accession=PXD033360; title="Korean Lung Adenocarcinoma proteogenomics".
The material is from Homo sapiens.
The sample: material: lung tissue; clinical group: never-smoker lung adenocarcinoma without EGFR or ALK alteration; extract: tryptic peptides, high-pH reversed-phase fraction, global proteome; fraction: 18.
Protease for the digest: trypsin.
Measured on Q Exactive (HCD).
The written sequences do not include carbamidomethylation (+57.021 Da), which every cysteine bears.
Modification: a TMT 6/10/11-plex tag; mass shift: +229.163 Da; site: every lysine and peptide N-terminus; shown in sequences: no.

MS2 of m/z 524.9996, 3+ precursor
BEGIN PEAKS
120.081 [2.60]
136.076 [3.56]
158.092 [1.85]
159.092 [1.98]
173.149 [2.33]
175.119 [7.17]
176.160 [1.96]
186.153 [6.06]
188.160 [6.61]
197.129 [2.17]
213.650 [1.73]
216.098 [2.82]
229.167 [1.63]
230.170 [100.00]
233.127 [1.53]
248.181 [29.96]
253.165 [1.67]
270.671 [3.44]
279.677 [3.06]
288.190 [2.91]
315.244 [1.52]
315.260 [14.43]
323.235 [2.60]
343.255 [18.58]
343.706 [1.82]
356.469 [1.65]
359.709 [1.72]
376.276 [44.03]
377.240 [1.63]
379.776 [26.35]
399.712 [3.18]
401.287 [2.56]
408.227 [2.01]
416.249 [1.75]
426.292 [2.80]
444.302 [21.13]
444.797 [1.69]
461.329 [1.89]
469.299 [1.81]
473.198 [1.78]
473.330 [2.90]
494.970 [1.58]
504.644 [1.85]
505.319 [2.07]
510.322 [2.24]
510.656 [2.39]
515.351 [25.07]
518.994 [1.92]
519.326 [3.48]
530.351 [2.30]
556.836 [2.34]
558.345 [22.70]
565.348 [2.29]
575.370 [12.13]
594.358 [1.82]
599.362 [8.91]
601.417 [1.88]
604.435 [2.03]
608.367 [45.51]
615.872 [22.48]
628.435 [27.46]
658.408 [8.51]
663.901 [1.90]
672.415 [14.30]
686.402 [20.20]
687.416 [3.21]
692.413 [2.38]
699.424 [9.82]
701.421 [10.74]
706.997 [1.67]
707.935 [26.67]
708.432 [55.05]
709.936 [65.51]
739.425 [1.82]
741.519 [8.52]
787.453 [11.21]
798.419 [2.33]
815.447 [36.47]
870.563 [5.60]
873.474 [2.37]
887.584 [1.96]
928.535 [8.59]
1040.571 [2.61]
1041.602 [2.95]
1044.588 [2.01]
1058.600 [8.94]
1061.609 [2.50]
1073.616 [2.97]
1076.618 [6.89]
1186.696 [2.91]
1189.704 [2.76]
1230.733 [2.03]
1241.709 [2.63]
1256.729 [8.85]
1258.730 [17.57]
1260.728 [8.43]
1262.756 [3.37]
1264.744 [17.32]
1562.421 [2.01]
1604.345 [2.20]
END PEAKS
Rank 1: LTNQELLRK
Conf.: 0.99
Could also be: none in contention
Error: +0.3 ppm
Share of listed intensity explained: 49%
Bond coverage: 7 of 8
Protein: Transmembrane protein 214 (TMEM214, Q6NUQ4)
Position in protein: 445-453
Annotation: 230.170 whole tag; 315.260 a1; 323.235 y3++; 343.255 b1; 376.276 y1; 379.776 y4++; 426.292 b2-H2O; 444.302 b2; 473.198 int. TNQE; 515.351 y2-NH3; 518.994 precursor-H2O+++; 519.326 precursor-NH3+++; 530.351 a3; 556.836 y7-NH3++; 558.345 b3; 565.348 y7++; 599.362 b8++; 615.872 y8++; 628.435 y3-NH3; 658.408 a4; 686.402 b4; 741.519 y4-NH3; 787.453 a5; 798.419 b5-NH3; 815.447 b5; 870.563 y5-NH3; 887.584 y5; 928.535 b6; 1230.733 y8